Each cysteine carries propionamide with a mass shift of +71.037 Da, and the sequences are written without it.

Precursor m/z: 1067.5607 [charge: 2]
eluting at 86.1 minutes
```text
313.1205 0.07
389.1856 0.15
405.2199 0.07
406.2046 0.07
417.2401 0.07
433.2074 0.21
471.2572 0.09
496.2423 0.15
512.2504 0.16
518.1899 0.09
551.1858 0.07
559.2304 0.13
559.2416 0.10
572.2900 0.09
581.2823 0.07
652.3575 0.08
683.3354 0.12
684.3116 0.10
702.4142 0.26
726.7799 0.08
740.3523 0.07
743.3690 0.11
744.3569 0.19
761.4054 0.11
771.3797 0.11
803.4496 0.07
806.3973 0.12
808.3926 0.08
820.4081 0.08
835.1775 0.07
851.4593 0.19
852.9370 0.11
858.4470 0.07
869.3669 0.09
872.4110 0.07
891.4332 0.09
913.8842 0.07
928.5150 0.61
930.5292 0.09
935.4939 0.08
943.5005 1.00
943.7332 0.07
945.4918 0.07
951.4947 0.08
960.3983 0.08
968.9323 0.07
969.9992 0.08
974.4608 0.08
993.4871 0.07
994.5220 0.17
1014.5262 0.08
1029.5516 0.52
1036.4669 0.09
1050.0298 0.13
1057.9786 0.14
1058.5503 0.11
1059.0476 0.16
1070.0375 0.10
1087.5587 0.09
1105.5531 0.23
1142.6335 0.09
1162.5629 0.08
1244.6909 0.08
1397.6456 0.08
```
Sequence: FTPSPVDFTITPETLQNVK (0.90)
Molecular formula: C98H152N22O31; Calculated monoisotopic mass: 2133.0994 Da; Mass error: +3.5 ppm; Backbone bonds with an ion: 8 of 18; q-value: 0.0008; Neutral mass: 2133.107 Da
Peak annotations:
```text
313.1205 0.07 "n/a"
389.1856 0.15 "n/a"
405.2199 0.07 "n/a"
406.2046 0.07 "n/a"
417.2401 0.07 "n/a"
433.2074 0.21 "b4"
471.2572 0.09 "y4-NH3"
496.2423 0.15 "int PSPVD"
512.2504 0.16 "b5-H2O"
518.1899 0.09 "n/a"
551.1858 0.07 "n/a"
559.2304 0.13 "n/a"
559.2416 0.10 "n/a"
572.2900 0.09 "n/a"
581.2823 0.07 "n/a"
652.3575 0.08 "n/a"
683.3354 0.12 "int PETLQN"
684.3116 0.10 "n/a"
702.4142 0.26 "y6"
726.7799 0.08 "n/a"
740.3523 0.07 "n/a"
743.3690 0.11 "n/a"
744.3569 0.19 "b7"
761.4054 0.11 "n/a"
771.3797 0.11 "n/a"
803.4496 0.07 "n/a"
806.3973 0.12 "n/a"
808.3926 0.08 "n/a"
820.4081 0.08 "n/a"
835.1775 0.07 "n/a"
851.4593 0.19 "y15^2"
852.9370 0.11 "n/a"
858.4470 0.07 "n/a"
869.3669 0.09 "n/a"
872.4110 0.07 "n/a"
891.4332 0.09 "b8"
913.8842 0.07 "n/a"
928.5150 0.61 "y8"
930.5292 0.09 "n/a"
935.4939 0.08 "n/a"
943.5005 1.00 "y17^2"
943.7332 0.07 "n/a"
945.4918 0.07 "n/a"
951.4947 0.08 "n/a"
960.3983 0.08 "n/a"
968.9323 0.07 "n/a"
969.9992 0.08 "n/a"
974.4608 0.08 "b9-H2O"
993.4871 0.07 "n/a"
994.5220 0.17 "n/a"
1014.5262 0.08 "n/a"
1029.5516 0.52 "y9"
1036.4669 0.09 "n/a"
1050.0298 0.13 "n/a"
1057.9786 0.14 "n/a"
1058.5503 0.11 "prec-H2O^2"
1059.0476 0.16 "prec-NH3^2"
1070.0375 0.10 "n/a"
1087.5587 0.09 "b10-H2O"
1105.5531 0.23 "b10"
1142.6335 0.09 "y10"
1162.5629 0.08 "n/a"
1244.6909 0.08 "n/a"
1397.6456 0.08 "n/a"
```

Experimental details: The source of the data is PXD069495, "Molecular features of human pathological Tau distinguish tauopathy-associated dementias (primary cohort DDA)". The origin of the sample is Homo sapiens. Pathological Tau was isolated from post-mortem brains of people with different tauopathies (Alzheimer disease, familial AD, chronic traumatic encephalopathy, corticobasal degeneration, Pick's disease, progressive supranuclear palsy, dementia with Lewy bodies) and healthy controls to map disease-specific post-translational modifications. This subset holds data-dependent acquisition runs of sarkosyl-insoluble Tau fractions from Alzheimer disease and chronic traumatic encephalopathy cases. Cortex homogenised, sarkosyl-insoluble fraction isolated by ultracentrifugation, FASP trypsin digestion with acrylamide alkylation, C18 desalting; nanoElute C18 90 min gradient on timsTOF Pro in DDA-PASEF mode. Proteolysis was carried out with trypsin. Tandem mass spectra were obtained on timsTOF Pro.